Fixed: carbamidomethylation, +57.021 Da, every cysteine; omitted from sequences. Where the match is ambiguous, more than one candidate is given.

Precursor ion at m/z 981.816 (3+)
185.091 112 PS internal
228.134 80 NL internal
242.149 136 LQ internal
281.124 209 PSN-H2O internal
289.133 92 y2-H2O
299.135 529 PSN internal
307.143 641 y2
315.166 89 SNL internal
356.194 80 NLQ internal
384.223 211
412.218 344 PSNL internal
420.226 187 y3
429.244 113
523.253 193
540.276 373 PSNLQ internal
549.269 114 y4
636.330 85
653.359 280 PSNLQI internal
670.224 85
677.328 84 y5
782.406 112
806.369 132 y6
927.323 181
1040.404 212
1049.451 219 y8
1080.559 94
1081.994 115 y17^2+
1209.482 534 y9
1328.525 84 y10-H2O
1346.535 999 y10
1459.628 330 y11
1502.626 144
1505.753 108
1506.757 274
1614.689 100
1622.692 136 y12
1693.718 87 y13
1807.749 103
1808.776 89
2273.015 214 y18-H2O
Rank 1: IKPSNLQIELNAYLHCNEEQELCK [99%]
Elemental formula: C126H203N35O42S2; Theoretical neutral mass: 2942.4266 Da; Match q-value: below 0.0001; Residues the ladder does not order: I1-Q7, I8-N11, N17-E18, C23-K24

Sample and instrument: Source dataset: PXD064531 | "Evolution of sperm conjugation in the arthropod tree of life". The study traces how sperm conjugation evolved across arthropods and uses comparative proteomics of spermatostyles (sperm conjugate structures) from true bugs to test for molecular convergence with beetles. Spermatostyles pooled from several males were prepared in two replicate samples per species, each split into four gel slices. Sample conditions: organism: Cuerna striata; material: spermatostyles (pooled from several males); extract: SDS-PAGE gel slice, in-gel tryptic digest; fraction: gel slice 4. Enzyme: trypsin. The instrument used was Orbitrap Fusion Lumos.